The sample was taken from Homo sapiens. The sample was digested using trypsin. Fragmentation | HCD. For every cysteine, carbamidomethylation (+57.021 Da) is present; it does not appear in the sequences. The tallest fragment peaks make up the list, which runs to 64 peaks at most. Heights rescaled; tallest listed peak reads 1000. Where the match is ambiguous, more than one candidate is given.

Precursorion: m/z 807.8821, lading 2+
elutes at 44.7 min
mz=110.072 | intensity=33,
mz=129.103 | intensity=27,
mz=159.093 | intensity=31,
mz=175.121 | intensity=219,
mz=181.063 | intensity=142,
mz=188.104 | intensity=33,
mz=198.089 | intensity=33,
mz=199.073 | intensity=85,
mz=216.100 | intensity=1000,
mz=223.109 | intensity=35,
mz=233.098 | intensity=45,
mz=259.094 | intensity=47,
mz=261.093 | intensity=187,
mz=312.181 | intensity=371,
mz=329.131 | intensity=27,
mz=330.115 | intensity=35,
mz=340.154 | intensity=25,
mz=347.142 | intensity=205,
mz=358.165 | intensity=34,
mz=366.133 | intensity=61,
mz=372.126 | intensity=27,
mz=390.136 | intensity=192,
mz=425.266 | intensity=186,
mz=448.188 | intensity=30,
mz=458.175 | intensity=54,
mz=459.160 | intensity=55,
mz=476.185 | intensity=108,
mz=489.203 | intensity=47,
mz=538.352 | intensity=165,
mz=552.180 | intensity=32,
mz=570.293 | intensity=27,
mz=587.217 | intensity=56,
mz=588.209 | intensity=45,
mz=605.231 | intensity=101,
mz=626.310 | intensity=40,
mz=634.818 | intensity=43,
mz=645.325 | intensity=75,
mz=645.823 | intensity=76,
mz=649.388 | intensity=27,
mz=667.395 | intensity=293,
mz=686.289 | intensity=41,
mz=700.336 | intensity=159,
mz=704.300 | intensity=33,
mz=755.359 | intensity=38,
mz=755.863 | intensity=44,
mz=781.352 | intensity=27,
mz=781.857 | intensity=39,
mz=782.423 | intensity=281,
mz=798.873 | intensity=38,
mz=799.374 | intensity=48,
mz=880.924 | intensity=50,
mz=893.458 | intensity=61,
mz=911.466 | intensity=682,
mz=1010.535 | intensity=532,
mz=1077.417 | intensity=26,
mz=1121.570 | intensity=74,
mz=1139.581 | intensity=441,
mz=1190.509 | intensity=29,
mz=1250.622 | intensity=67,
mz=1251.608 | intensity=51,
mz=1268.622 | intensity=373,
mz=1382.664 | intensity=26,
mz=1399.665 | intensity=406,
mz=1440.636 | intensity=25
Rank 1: SQMEEVQ[Deamidated]DELIHR [confident]
Modifications: deamidation on Q7 | Molecular formula: C66H107N19O26S | Theoretical neutral mass: 1613.7355 Da | Precursor error: +8.7 ppm | Matched intensity: 91% | Bonds covered: 11 of 12 | From protein: Epidermal growth factor receptor kinase substrate 8 (EPS8, Q12929) | Organism: Homo sapiens | Precursor neutral mass: 1613.750 Da | Order not shown by the fragments: S1-Q2
Ions assigned:
  110.072 imm H
  175.121 y1
  188.104 a2
  198.089 b2-H2O
  199.073 b2-NH3
  216.100 b2
  233.098 int ME-CO
  259.094 int EE
  261.093 int ME
  312.181 y2
  329.131 b3-H2O
  330.115 b3-NH3
  340.154 int EEV-H2O
  347.142 b3
  358.165 int EEV
  372.126 int MEE-H2O
  390.136 int MEE
  425.266 y3
  448.188 a4
  458.175 b4-H2O
  459.160 b4-NH3
  476.185 b4
  489.203 int MEEV
  538.352 y4
  570.293 y9++
  587.217 b5-H2O
  605.231 b5
  634.818 y10++
  649.388 y5-H2O
  667.395 y5
  686.289 b6-H2O
  700.336 y11++
  704.300 b6
  755.359 y12-H2O++
  755.863 y12-H2O++ isotope
  782.423 y6
  798.873 precursor-H2O++
  799.374 precursor-NH3++
  893.458 y7-H2O
  911.466 y7
  1010.535 y8
  1077.417 b9
  1121.570 y9-H2O
  1139.581 y9
  1190.509 b10
  1250.622 y10-H2O
  1251.608 y10-NH3
  1268.622 y10
  1399.665 y11
  1440.636 b12